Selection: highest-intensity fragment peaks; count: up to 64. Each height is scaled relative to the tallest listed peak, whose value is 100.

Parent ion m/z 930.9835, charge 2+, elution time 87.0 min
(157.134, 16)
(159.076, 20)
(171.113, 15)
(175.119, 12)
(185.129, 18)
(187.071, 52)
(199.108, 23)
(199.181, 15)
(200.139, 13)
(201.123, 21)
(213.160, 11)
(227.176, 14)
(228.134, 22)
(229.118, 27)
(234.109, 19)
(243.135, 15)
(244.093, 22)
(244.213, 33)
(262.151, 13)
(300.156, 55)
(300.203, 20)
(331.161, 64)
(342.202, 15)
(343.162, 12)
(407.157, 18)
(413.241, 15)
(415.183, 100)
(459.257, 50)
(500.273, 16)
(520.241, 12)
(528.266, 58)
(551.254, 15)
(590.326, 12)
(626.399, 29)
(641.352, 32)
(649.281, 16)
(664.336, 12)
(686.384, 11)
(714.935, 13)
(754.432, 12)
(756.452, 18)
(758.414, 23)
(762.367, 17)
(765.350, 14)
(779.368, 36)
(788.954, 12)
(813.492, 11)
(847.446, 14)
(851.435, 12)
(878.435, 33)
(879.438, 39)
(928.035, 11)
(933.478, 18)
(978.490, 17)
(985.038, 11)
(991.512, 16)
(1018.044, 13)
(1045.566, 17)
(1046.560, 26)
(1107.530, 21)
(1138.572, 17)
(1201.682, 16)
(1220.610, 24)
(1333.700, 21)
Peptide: DALDILLEYENIKPTN
Estimated probability: 99%
Theoretical neutral mass: 1859.9517 Da
Mass error: +0.4 ppm
Matched intensity: 60%
Cleavages seen: 11 of 15
Source protein: Uncharacterized protein (EHI_015360, C4M0X4)
Protein positions: 466-481
Annotation: 234.109 = y2 +TN, 331.161 = y3 +P, 459.257 = y4 +K, 686.384 = y6 +NI, 978.490 = y8 +YE, 1107.530 = y9 +E, 1220.610 = y10 +L, 1333.700 = y11 +L, 187.071 = b2 +DA, 300.156 = b3 +L, 415.183 = b4 +D, 528.266 = b5 +I, 641.352 = b6 +L, 754.432 = b7 +L, 159.076 = a2, 500.273 = a5, 157.134 = int(AL-CO), 171.113 = int(PT-CO), 185.129 = int(AL), 199.108 = int(PT), 199.181 = int(IL-CO), 200.139 = int(NI-CO), 201.123 = int(LD-CO), 227.176 = int(IL), 228.134 = int(NI), 229.118 = int(LD), 243.135 = int(LE), 244.093 = int(EN), 342.202 = int(LDI), 407.157 = int(YEN), 413.241 = int(ALDI), 520.241 = int(YENI)

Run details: This sample is of Entamoeba histolytica HM-1:IMSS origin. The peptides result from digestion with trypsin. Tandem mass spectra were obtained on Orbitrap Fusion Lumos.